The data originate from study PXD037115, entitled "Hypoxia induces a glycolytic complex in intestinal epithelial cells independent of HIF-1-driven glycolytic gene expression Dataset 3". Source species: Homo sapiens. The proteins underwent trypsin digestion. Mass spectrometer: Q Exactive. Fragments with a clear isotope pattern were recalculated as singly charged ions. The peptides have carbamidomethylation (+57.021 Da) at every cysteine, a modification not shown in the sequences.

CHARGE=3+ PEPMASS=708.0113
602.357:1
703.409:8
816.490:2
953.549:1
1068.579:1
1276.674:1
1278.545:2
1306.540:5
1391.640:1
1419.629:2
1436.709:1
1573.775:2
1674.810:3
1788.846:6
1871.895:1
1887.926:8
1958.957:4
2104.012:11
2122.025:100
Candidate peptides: {"YAVNTHCHADHITGSGLLR": "near certain, 99%"}
Theoretical neutral mass: 2121.0174 Da | Explained intensity: 92% | Bond coverage: 12 of 18 | Protein match: Persulfide dioxygenase ETHE1, mitochondrial (ETHE1, O95571) | Residues: 74-92 | Measured neutral mass: 2121.012 Da | Specificity: one end was not made by the enzyme | Order not fixed by the main ion series: H8-A9, G14-R19
Ions assigned: 602.357 = y6, 703.409 = y7, 816.490 = y8, 953.549 = y9, 1068.579 = y10, 1276.674 = y12, 1278.545 = a11, 1306.540 = b11, 1419.629 = b12, 1436.709 = y13, 1573.775 = y14, 1674.810 = y15, 1788.846 = y16, 1887.926 = y17, 1958.957 = y18, 2122.025 = prec